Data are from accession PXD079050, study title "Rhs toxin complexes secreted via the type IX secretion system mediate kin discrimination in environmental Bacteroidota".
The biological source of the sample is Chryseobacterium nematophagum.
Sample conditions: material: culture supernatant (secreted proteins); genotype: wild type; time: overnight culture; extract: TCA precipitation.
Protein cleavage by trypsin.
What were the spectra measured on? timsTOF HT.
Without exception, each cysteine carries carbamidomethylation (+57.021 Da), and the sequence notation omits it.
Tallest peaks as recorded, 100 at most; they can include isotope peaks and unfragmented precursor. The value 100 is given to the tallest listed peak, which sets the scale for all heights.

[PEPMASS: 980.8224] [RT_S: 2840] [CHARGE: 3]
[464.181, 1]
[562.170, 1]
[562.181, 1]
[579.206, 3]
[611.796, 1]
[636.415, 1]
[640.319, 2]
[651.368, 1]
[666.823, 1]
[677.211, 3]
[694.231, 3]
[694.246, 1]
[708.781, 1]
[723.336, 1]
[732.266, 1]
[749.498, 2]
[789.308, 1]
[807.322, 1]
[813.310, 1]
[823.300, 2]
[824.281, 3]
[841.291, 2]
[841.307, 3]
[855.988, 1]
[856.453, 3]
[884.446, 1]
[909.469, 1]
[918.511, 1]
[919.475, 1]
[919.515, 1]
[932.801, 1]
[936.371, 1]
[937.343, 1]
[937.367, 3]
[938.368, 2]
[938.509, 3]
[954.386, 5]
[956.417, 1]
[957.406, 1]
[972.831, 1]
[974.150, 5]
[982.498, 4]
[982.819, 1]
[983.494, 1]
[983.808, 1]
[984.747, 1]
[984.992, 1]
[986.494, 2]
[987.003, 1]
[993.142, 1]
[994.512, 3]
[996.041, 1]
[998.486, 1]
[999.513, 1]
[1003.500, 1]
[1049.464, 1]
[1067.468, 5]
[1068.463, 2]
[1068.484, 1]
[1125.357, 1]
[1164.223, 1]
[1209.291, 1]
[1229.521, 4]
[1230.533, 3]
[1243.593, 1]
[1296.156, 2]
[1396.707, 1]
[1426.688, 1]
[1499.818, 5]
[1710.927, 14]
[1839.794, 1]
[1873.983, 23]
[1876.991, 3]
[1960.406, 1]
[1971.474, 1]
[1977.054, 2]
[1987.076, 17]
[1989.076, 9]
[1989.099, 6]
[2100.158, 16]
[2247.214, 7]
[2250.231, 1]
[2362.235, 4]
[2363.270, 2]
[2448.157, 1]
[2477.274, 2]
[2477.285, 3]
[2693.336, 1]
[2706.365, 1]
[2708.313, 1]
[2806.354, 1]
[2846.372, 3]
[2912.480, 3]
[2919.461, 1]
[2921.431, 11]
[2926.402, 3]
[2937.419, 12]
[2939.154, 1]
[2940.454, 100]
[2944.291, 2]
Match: FSDNDDFIIYPNPTTAHQDIFIKTK - 0.90
Chemical formula: C135H198N32O42
Calculated mass: 2939.4341 Da
Precursor mass error: +3.8 ppm
Explained intensity: 64%
Bond coverage: 14 of 24
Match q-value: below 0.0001
Observed mass: 2939.445 Da
Order not fixed by the main ion series: F1-S2, P11-N12, P13-T14, T15-D19, F21-K23, T24-K25
Fragment ions:
2940.45,precursor
1873.98,y(16)
1987.08,y(17)
2100.16,y(18)
1710.93,y(15)
2247.21,y(19)
1067.47,b(9)
1499.82,y(13)
954.39,b(8)
2362.24,y(20)
694.23,b(6)
937.37,b(8)-NH3
579.21,b(5)
824.28,b(7)-NH3
677.21,b(6)-NH3
841.31,b(7)
2477.27,y(21)
938.37,b(8)-NH3 iso1
1068.46,b(9) iso1
1296.16,y(22)²⁺
749.50,y(6)
823.30,b(7)-H2O
1049.46,b(9)-H2O
2706.37,y(23)
936.37,b(8)-H2O
651.37,y(11)²⁺
813.31,a(7)
636.42,y(5)
562.18,b(5)-NH3
464.18,b(4)
2693.34,b(23)